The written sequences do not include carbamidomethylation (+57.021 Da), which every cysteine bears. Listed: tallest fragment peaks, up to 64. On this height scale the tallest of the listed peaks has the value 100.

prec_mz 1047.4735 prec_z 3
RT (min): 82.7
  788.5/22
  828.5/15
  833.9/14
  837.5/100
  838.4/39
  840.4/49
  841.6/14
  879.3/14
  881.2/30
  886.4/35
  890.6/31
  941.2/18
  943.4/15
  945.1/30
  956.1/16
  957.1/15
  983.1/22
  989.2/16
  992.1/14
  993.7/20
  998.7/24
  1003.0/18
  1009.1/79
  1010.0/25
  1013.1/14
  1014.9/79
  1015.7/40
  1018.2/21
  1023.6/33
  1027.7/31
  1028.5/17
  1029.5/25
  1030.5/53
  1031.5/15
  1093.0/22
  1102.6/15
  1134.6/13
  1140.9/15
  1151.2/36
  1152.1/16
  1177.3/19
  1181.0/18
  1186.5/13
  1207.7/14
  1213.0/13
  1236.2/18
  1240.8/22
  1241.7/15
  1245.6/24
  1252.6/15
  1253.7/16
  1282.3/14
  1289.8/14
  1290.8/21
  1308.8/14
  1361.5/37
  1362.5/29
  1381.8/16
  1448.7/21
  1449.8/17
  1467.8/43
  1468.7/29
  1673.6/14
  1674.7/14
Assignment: KPSLVSDLPWEGASPQSPSFSGSEDSGS(+79.97)PK - fair; KPSLVSDLPWEGASPQSPSFSGSEDS(+79.97)GSPK - speculative; KPSLVSDLPWEGASPQSPSFSGS(+79.97)EDSGSPK - speculative
Identified fragments, assuming the first: 837.5 = y16++, 840.4 = b8, 841.6 = b8 M+1, 886.4 = y8, 890.6 = b17++, 943.4 = y9, 945.1 = y19++, 1014.9 = p-H3PO4+++, 1030.5 = y10, 1031.5 = y10 M+1, 1102.6 = y21++, 1151.2 = y22++, 1177.3 = y11, 1207.7 = y23++, 1236.2 = b24++, 1252.6 = b11, 1308.8 = y25++, 1361.5 = y13, 1362.5 = y13 M+1, 1448.7 = b29-H3PO4++ or y14, 1467.8 = b14, 1468.7 = b14 M+1, 1673.6 = y16, 1674.7 = y16 M+1

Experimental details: organism=Mus musculus. Sample details: material: hippocampus; time: 9 months of age; extract: TiO2-enriched phosphopeptides. The digest was prepared with trypsin. Instrument: LTQ Orbitrap Elite (fragmentation by CID). Fragment masses are of low resolution, good to about 0.5 m/z.